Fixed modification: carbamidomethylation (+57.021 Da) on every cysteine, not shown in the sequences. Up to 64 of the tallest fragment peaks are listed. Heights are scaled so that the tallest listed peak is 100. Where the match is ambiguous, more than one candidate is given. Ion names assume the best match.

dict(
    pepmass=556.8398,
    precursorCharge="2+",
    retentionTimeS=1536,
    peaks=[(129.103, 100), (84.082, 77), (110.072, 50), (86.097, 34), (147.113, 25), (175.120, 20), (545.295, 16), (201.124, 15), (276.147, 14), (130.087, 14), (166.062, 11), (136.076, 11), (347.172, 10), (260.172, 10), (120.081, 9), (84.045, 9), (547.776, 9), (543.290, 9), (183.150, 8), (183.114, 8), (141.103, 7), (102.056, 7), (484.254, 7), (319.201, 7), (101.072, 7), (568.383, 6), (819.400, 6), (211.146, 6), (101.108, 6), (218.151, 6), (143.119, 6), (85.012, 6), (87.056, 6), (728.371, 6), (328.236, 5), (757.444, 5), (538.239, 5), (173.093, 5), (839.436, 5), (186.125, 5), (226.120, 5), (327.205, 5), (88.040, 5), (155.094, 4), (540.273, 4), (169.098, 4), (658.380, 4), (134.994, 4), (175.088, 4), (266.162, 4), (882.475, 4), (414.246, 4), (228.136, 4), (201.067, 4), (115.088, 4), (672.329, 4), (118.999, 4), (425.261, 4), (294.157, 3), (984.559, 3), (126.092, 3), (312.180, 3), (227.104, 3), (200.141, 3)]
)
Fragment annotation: [(147.113, "y1+"), (218.151, "y2+"), (319.201, "y3+"), (545.295, "y5+"), (658.380, "y6+"), (757.444, "y7+"), (186.125, "b2+"), (568.383, "b6+"), (129.103, "y1-H2O+"), (130.087, "y1-NH3+"), (200.141, "y2-H2O+"), (201.124, "y2-NH3+"), (169.098, "b2-NH3+"), (226.120, "b3-NH3+"), (101.108, "a1+"), (228.136, "internal GGI"), (327.205, "internal GGIV"), (84.045, "imm. E-H2O"), (84.082, "imm. K-NH3"), (86.097, "imm. L/I"), (102.056, "imm. E")]
First choice: KGGIVLPETAK
Probability: 0.99
Other candidates: n/a
Modified residues: none | Elemental formula: C50H89N13O15 | Monoisotopic mass: 1111.6601 Da | Precursor error: +4.4 ppm | Intensity explained: 53% | Bonds covered: 7 of 10 | From protein: Co-chaperonin GroES (groES, Q1PY42) | Position in protein: 23-33 | Taxon: Kuenenia stuttgartiensis | Observed mass: 1111.665 Da | Cleavage: one end was not made by the enzyme

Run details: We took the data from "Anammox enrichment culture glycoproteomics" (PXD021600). The study covers Candidatus Kuenenia stuttgartensis and Candidatus Brocadia sapporoensis. The sample: material: enrichment culture biomass. Proteins were subjected to digestion with trypsin. Instrument and fragmentation method: Q Exactive, HCD.